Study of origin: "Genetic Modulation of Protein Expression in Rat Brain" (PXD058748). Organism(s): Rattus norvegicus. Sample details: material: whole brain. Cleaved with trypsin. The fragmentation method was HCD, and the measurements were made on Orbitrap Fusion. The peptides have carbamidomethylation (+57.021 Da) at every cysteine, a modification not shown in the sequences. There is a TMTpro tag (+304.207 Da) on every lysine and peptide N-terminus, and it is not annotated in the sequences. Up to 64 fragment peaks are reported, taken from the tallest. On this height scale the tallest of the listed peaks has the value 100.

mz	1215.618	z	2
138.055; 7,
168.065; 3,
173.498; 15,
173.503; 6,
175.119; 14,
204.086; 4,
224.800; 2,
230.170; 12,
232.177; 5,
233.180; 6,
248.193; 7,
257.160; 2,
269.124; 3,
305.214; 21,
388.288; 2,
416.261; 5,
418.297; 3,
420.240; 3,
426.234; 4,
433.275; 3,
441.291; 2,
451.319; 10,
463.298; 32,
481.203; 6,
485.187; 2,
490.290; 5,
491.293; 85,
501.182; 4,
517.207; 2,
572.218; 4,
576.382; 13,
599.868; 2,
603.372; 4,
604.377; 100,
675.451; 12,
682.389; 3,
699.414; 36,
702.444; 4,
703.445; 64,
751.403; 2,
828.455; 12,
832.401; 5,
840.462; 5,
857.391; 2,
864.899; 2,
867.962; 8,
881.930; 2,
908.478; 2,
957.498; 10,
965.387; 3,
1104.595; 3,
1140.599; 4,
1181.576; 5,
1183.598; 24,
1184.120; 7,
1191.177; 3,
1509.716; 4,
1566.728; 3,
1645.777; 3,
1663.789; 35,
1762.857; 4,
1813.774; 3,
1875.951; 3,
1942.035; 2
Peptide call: WIVPGGGM(+15.99)EPEEEPSVAAVR, 90%
Formula: C101[13C]7H169N25[15N]2O34S | Explained intensity: 73% | Bonds covered: 9 of 19 | Protein match: Diphosphoinositol polyphosphate phosphohydrolase 1 (Nudt3, Q566C7) | Position in protein: 46-65 | Observed mass: 2429.221 Da | Residues whose order the peaks leave open: P4-E9, P10-E11, P14-V16, A17-V19
Annotation:
* 175.119 = y1
* 257.160 = y2-17
* 269.124 = internal PGGG
* 305.214 = cleaved tag
* 416.261 = y4
* 426.234 = internal PSVAA
* 463.298 = a1
* 485.187 = internal EPEE
* 491.293 = b1
* 576.382 = a2
* 604.377 = b2
* 675.451 = a3
* 682.389 = y7-17
* 699.414 = y7
* 703.445 = b3
* 828.455 = y8
* 957.498 = y9
* 1183.598 = y11
* 1509.716 = y15-64
* 1566.728 = y16-64
* 1663.789 = y17-64
* 1762.857 = y18-64
* 1875.951 = y19-64